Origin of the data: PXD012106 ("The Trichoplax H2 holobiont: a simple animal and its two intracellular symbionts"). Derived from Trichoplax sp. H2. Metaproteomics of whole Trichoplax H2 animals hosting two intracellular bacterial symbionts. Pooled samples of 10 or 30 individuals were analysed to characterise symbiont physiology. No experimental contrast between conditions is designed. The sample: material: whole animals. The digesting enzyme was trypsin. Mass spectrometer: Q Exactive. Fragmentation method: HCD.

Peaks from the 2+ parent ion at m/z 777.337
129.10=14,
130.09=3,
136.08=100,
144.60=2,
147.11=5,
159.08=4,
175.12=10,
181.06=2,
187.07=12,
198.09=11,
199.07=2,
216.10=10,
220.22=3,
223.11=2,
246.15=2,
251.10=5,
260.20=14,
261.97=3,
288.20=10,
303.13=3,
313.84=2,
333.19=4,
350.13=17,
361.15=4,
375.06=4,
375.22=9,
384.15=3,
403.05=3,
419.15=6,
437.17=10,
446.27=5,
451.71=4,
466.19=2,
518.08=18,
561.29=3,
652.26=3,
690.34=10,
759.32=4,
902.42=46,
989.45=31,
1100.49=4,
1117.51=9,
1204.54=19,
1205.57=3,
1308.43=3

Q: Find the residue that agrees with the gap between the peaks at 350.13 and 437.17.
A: Between the peaks lies a gap of 87.04, matching serine (S), for which the residue mass is 87.03.

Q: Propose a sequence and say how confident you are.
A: DAYSQSPDEDLASR
Confidence: 0.99

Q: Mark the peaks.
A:
136.08  imm(Y)
159.08  a(2)
175.12  y(1)
187.07  b(2)
198.09  int. SQ-H2O
216.10  int. SQ
223.11  int. YS-CO
251.10  int. YS
303.13  int. SQS
333.19  y(3)
350.13  b(3)
419.15  b(4)-H2O
437.17  b(4)
446.27  y(4)
451.71  y(8)++
466.19  int. YSQS
561.29  y(5)
652.26  b(6)
690.34  y(6)
902.42  y(8)
989.45  y(9)
1100.49  y(10)-NH3
1117.51  y(10)
1204.54  y(11)

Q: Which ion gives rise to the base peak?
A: m/z 136.08 is imm(Y): the immonium ion of tyrosine.